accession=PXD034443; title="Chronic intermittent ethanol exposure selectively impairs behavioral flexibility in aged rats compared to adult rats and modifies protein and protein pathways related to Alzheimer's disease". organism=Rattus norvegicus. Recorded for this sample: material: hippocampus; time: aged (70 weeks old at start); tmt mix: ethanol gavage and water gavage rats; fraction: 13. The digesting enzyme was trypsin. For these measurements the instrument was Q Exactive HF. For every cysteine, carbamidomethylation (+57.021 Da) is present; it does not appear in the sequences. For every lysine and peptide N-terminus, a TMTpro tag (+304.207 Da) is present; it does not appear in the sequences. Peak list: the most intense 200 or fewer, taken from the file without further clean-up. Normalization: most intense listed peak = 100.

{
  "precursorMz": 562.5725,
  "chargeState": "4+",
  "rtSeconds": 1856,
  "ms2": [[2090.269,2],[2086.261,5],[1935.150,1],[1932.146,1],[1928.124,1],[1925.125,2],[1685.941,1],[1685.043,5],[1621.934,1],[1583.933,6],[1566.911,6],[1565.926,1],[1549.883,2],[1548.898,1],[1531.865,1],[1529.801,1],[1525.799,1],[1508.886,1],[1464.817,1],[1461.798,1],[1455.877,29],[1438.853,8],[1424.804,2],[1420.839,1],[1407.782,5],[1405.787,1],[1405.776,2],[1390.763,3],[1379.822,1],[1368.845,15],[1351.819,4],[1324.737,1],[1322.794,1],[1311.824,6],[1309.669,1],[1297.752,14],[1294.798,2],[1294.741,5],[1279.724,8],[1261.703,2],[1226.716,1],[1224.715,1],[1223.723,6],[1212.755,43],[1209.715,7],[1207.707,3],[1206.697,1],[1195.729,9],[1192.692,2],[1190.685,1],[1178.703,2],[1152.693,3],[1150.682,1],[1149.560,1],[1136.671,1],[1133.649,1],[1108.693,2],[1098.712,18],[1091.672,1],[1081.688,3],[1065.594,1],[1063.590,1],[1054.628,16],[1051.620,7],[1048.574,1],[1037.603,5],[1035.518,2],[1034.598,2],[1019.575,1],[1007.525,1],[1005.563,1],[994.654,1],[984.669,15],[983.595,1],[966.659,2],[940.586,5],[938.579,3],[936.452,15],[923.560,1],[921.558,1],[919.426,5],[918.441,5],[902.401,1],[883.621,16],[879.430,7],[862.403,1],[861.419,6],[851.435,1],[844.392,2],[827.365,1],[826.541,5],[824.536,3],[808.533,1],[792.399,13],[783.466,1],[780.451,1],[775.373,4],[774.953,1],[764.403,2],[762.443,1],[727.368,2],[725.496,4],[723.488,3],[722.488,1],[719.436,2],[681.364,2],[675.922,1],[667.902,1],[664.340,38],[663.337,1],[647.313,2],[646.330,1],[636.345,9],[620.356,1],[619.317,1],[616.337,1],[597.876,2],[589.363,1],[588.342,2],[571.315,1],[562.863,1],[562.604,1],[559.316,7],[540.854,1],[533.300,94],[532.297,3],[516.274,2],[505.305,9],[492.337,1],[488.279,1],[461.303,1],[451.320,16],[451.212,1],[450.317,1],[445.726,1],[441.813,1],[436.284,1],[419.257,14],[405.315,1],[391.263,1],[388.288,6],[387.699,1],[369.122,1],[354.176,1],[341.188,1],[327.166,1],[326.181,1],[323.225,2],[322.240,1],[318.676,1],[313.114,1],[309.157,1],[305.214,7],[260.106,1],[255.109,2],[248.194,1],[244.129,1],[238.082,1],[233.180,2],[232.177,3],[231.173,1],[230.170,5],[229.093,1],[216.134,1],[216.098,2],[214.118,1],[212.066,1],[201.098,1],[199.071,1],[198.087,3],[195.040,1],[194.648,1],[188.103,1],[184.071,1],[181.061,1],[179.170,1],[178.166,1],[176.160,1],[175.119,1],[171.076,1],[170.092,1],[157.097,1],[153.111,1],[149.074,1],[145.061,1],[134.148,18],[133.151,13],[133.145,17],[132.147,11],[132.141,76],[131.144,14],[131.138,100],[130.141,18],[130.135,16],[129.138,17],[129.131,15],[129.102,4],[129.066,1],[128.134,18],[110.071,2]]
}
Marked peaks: 451.32 -> y1 +K, 883.62 -> y2 +K, 984.67 -> y3 +T, 1098.71 -> y4 +N, 1212.76 -> y5 +N, 1311.82 -> y6 +V, 1368.85 -> y7 +G, 1455.88 -> y8 +S, 1583.93 -> y9 +Q, 419.26 -> b1 +N, 533.30 -> b2 +N, 664.34 -> b3 +M, 792.40 -> b4 +Q, 879.43 -> b5 +S, 936.45 -> b6 +G, 1035.52 -> b7 +V, 1149.56 -> b8 +N, 966.66 -> y3-H2O, 1081.69 -> y4-NH3, 540.85 -> y4-H2O++, 1195.73 -> y5-NH3, 597.88 -> y5-H2O++, 1294.80 -> y6-NH3, 1351.82 -> y7-NH3, 675.92 -> y7-H2O++, 1438.85 -> y8-NH3, 719.44 -> y8-H2O++, 1565.93 -> y9-H2O, 1566.91 -> y9-NH3, 783.47 -> y9-H2O++, 516.27 -> b2-NH3, 646.33 -> b3-H2O, 647.31 -> b3-NH3, 775.37 -> b4-NH3, 861.42 -> b5-H2O, 862.40 -> b5-NH3, 918.44 -> b6-H2O, 919.43 -> b6-NH3, 391.26 -> a1, 505.31 -> a2, 636.35 -> a3, 764.40 -> a4, 851.44 -> a5, 1007.53 -> a7, 129.10 -> int(GV-CO), 145.06 -> int(SG), 157.10 -> int(GV), 188.10 -> int(QS-CO), 198.09 -> int(QS-H2O), 201.10 -> int(NN-CO), 214.12 -> int(VN), 216.10 -> int(QS), 229.09 -> int(NN), 244.13 -> int(SGV), 260.11 -> int(MQ), 762.44 -> int(NNTK), 305.21 -> cleaved tag, 128.13 -> tag reporter, 129.13 -> tag reporter, 129.14 -> tag reporter, 130.14 -> tag reporter, 130.14 -> tag reporter, 131.14 -> tag reporter, 131.14 -> tag reporter, 132.14 -> tag reporter, 132.15 -> tag reporter, 133.15 -> tag reporter, 133.15 -> tag reporter, 134.15 -> tag reporter
ID: NNMQSGVNNTKK, 0.99
Modified residues: only the fixed ones; Formula: C76[13C]21H166N22[15N]6O29S; Calculated monoisotopic mass: 2246.2623 Da; Precursor error: -0.6 ppm; Cleavages seen: 11 of 11; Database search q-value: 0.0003; From protein: NADH dehydrogenase [ubiquinone] iron-sulfur protein 4, mitochondrial (Ndufs4, Q5XIF3); Organism: Rattus norvegicus; Measured neutral mass: 2246.261 Da